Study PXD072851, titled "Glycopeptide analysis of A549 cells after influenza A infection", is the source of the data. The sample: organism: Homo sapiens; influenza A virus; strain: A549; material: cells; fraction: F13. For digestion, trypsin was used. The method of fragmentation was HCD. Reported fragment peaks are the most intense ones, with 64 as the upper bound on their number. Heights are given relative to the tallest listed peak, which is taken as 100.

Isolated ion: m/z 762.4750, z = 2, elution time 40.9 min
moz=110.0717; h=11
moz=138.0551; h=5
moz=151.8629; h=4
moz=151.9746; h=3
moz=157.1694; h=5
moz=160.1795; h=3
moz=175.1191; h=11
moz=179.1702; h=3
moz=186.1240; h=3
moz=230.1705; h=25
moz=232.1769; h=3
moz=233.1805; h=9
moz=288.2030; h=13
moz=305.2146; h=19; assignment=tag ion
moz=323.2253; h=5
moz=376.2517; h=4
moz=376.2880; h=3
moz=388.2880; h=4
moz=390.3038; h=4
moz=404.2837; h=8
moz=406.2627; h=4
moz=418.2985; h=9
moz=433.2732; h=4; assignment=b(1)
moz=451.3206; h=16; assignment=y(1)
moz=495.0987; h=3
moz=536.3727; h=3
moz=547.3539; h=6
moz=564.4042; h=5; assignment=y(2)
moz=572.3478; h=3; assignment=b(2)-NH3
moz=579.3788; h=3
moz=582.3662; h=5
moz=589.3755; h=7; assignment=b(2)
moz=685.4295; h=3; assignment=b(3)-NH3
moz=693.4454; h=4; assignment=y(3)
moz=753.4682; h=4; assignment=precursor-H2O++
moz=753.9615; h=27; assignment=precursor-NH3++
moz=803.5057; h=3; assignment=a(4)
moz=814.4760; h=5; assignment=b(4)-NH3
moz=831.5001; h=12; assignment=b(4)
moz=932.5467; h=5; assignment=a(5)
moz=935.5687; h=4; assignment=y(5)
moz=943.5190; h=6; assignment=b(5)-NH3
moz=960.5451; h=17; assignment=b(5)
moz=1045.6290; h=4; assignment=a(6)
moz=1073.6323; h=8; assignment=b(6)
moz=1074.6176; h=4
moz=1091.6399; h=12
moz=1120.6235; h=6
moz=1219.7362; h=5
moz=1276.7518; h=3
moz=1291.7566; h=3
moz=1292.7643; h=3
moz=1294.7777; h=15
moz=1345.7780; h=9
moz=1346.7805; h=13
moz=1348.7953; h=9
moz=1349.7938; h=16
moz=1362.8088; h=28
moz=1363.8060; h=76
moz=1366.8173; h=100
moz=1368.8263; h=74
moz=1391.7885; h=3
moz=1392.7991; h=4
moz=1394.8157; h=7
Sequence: [+304.2071]-QRLEELK[+304.2071]
Assignment confidence: strong, 95%
Modifications: a TMTpro tag on the N-terminus and a TMTpro tag on K7
Precursor mass error: +1.7 ppm
Intensity explained: 22%
Backbone bonds with an ion: 5 of 6
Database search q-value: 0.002